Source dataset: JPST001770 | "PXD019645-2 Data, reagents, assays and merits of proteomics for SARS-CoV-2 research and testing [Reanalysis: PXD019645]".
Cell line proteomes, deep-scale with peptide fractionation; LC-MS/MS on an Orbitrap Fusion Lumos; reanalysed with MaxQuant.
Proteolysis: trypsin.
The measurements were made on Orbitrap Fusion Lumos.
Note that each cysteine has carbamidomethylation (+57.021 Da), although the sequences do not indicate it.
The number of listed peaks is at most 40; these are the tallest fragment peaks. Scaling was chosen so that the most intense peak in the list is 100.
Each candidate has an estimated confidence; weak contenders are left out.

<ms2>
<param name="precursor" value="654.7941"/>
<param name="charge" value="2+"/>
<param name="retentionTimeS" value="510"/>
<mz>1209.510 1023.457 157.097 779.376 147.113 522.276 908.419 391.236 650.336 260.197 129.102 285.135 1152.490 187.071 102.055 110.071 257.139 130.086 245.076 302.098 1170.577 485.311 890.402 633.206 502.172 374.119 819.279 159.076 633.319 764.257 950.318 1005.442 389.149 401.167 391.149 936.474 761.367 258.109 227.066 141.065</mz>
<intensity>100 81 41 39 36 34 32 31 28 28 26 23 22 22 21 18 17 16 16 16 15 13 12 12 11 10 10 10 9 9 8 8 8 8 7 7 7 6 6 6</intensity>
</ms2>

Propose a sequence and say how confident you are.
{"VGEDEEQMMIK": "99%"}

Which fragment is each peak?
  102.06 imm(E)
  129.10 a(2)
  130.09 y(1)-NH3
  147.11 y(1)
  157.10 b(2)
  159.08 internal GE-CO
  187.07 internal GE
  227.07 internal ED-H2O
  245.08 internal ED
  258.11 internal EQ
  260.20 y(2)
  302.10 internal GED
  374.12 internal EDE
  389.15 internal EQM
  391.15 internal QMM
  391.24 y(3)
  401.17 b(4)
  522.28 y(4)
  650.34 y(5)
  761.37 y(6)-H2O
  779.38 y(6)
  890.40 y(7)-H2O
  908.42 y(7)
  1005.44 y(8)-H2O
  1152.49 y(9)
  1209.51 y(10)